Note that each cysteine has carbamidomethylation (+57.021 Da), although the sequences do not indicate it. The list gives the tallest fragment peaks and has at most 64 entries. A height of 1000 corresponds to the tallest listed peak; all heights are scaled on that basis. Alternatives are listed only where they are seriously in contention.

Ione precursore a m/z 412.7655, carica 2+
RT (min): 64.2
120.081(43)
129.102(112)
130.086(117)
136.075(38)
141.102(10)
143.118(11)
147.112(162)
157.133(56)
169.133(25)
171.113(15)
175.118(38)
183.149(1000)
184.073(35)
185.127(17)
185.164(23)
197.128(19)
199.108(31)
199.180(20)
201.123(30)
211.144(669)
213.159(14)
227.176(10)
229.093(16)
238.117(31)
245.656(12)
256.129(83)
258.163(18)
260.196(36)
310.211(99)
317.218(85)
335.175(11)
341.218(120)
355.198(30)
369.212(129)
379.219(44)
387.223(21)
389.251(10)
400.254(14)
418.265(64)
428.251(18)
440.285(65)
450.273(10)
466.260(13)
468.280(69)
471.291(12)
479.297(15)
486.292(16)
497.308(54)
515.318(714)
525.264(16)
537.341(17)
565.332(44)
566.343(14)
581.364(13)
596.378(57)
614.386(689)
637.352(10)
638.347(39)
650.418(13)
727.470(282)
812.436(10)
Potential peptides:
  PIVPTGIK [99%]
Modifications: none | Chemical formula: C39H69N9O10 | Monoisotopic mass: 823.5167 Da | Backbone bonds with an ion: 7 of 7 | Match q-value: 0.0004 | From protein: Lumican (A0A8C4ISM2) | Species: Dicentrarchus labrax | Neutral mass: 823.516 Da | Peptide ends: one end was not made by the enzyme | Order not shown by the fragments: none
Explained peaks:
183.149	a2
515.318	y5
614.386	y6
211.144	b2
727.470	y7
147.112	y1
369.212	internal PTGI
130.086	y1-NH3
129.102	y1-H2O
310.211	b3
317.218	y3
256.129	internal PTG
418.265	y4
596.378	y6-H2O
497.308	y5-H2O
565.332	b6
260.196	y2
238.117	internal PTG-H2O
199.108	internal PT
201.123	y4-NH3 2+
355.198	internal VPTG
169.133	internal VP-CO
185.164	internal IV-CO
197.128	internal VP
258.163	y5 2+
537.341	a6
171.113	internal GI
213.159	internal IV
400.254	y4-H2O
143.118	internal GI-CO
389.251	b4-H2O

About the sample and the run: Organism(s): Dicentrarchus labrax. Conditions of this sample: material: blood serum. Protease for the digest: trypsin. What were the spectra measured on? Orbitrap Exploris 480.